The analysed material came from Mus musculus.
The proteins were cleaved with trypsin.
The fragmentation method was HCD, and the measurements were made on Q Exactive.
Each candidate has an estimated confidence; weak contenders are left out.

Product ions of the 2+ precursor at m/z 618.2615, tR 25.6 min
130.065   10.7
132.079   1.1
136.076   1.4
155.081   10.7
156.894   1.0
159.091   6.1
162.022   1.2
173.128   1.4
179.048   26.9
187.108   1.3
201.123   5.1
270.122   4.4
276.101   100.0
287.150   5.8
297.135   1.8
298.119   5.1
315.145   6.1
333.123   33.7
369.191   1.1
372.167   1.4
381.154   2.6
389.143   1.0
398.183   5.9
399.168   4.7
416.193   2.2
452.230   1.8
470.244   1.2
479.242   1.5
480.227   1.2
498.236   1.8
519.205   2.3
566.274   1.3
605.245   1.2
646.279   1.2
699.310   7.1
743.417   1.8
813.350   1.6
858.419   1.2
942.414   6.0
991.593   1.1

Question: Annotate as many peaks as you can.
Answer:
y1: 179.048
y2: 276.101
y3: 333.123
y4: 519.205
b2: 315.145
b3: 416.193
b2-H2O: 297.135
b2-NH3: 298.119
b3-H2O: 398.183
b3-NH3: 399.168
b4-NH3: 498.236
b6-H2O: 699.310
b8-H2O: 942.414
a2: 287.150
GP internal: 155.081
TV-CO internal: 173.128
VS internal: 187.108
TV internal: 201.123
SDW internal: 389.143
W immonium: 159.091

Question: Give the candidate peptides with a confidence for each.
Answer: QWTVSDWGPC[+57.0215]
Probability correct: 0.99
Close rivals: n/a